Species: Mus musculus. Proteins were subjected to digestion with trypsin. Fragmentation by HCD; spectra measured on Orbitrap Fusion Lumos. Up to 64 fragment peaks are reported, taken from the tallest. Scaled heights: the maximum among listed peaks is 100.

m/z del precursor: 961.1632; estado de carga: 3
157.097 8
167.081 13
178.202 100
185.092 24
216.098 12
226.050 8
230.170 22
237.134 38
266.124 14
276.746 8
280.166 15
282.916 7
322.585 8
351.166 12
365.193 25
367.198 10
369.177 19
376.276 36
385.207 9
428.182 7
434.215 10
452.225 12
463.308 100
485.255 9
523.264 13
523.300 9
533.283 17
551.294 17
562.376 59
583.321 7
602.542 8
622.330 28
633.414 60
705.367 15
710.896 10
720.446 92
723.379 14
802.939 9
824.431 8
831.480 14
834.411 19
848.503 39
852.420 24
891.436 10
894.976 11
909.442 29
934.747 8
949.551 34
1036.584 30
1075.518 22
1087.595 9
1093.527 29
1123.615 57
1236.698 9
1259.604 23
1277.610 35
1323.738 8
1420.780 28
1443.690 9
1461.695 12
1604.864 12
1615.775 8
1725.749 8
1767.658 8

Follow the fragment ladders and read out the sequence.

The precursor ion at m/z 961.1632 carries charge 3+, so its neutral mass is 2880.468 Da.

Start at 19.018 (water plus a proton) and follow the y series from the C-terminus:
y1 376.276: +357.258 = K(+229.16)
y2 463.308: +87.032 = S
y3 562.376: +99.068 = V
y4 633.414: +71.038 = A
y5 720.446: +87.032 = S
y6 848.503: +128.057 = Q
y7 949.551: +101.048 = T
y8 1036.584: +87.033 = S
y9 1123.615: +87.031 = S
y10 1236.698: +113.083 = L/I
y11 1323.738: +87.040 = S
y12 1420.780: +97.042 = P
y14 1604.864: +184.084 = a mass that would fit P + S
The gap from the last y ion to the whole peptide (MH+) is 1276.61, which corresponds to an unassigned stretch

We read the b series from the N-terminus, starting from a proton (1.007):
b2 237.134: +236.127 = a mass that would fit H + V
b3 365.193: +128.059 = Q
b4 452.225: +87.032 = S
b5 551.294: +99.069 = V
b6 622.330: +71.036 = A
b7 723.379: +101.049 = T
b8 852.420: +129.041 = E
b9 909.442: +57.022 = G
b11 1093.527: +184.085 = a mass that would fit P + S
b13 1277.610: +184.083 = a mass that would fit P + S
b15 1461.695: +184.085 = a mass that would fit P + S

These steps get as far as <gap 236.127>QSVATEG<gap 184.085><gap 184.083><gap 184.085>PSLSSTQSAVSK[TMT6plex], leaving the gaps open. I and L are not distinguished.

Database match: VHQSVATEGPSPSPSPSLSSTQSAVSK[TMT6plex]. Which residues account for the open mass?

- VH: calculated 236.127, observed 236.127
- PS: calculated 184.085, observed 184.085
- PS: calculated 184.085, observed 184.083
- PS: calculated 184.085, observed 184.085
Calculated mass 2880.467 Da; observed 2880.468 Da.

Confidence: almost certain, 99%
Assignments: internal PS-CO = 157.097, internal PS-H2O = 167.081, internal PS = 185.092, internal QS = 216.098, tag ion = 230.170, b2 = 237.134, internal HQ = 266.124, b3 = 365.193, internal PSPS = 369.177, y1 = 376.276, internal SPSL = 385.207, b4-H2O = 434.215, b4 = 452.225, y2 = 463.308, a5 = 523.300, b5-H2O = 533.283, b5 = 551.294, y3 = 562.376, b6 = 622.330, y4 = 633.414, b7-H2O = 705.367, y12^2 = 710.896, y5 = 720.446, b7 = 723.379, y14^2 = 802.939, a8 = 824.431, y6-NH3 = 831.480, b8-H2O = 834.411, y6 = 848.503, b8 = 852.420, b9-H2O = 891.436, y16^2 = 894.976, b9 = 909.442, y7 = 949.551, y8 = 1036.584, b11-H2O = 1075.518, b11 = 1093.527, y9 = 1123.615, y10 = 1236.698, b13-H2O = 1259.604, b13 = 1277.610, y11 = 1323.738, y12 = 1420.780, b15-H2O = 1443.690, b15 = 1461.695, y14 = 1604.864